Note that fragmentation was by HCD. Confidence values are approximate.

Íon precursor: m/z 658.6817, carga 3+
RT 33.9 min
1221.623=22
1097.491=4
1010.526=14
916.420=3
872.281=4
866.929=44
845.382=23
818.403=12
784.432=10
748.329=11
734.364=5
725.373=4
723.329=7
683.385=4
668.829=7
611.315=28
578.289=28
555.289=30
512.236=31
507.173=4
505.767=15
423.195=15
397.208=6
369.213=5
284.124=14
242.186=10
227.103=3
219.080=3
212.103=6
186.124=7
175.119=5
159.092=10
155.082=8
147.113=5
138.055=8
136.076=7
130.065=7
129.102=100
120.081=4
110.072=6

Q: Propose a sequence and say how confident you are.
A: LKPGEIDPNPETKPARPD (99%)

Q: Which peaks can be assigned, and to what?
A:
mz,ion
555.289,y5
683.385,y6
784.432,y7
1010.526,y9
505.767,y9^2+
1221.623,y11
611.315,y11^2+
668.829,y12^2+
725.373,y13^2+
818.403,y15^2+
866.929,y16^2+
578.289,y16^3+
242.186,b2
284.124,internal PGE
397.208,internal PGEI
512.236,internal PGEID